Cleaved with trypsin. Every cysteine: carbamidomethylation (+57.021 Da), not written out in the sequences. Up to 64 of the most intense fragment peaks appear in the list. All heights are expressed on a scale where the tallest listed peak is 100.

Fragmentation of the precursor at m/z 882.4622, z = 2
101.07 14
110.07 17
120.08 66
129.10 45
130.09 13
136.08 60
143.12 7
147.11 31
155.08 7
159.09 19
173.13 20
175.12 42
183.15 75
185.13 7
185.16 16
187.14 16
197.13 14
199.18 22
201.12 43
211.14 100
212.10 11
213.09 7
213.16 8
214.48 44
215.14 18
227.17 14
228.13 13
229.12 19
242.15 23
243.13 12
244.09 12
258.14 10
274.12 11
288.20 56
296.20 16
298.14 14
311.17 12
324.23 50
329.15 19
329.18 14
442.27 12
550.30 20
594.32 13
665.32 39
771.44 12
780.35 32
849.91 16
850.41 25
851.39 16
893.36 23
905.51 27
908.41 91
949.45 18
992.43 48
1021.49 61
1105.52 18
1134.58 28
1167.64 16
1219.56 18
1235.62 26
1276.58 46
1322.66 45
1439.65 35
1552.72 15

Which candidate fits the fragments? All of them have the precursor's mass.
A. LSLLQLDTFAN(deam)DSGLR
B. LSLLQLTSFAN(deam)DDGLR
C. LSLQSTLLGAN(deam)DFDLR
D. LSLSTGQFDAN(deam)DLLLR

(C)
The b and y ion matches total 3 for A, 4 for B, 13 for C and 4 for D.

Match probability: 99%
Annotation:
y(1) 175.12
y(2) 288.20
y(4) 550.30
y(5) 665.32
y(6) 780.35
y(7) 851.39
y(8) 908.41
y(9) 1021.49
y(10) 1134.58
y(11) 1235.62
y(12) 1322.66
b(2) 201.12
b(4) 442.27
b(3)-H2O 296.20
a(2) 173.13
internal-LGA 242.15
internal-GAN(deam) 244.09
internal-SLQ-H2O 311.17
internal-SLQ 329.18
Q immonium 101.07
F immonium 120.08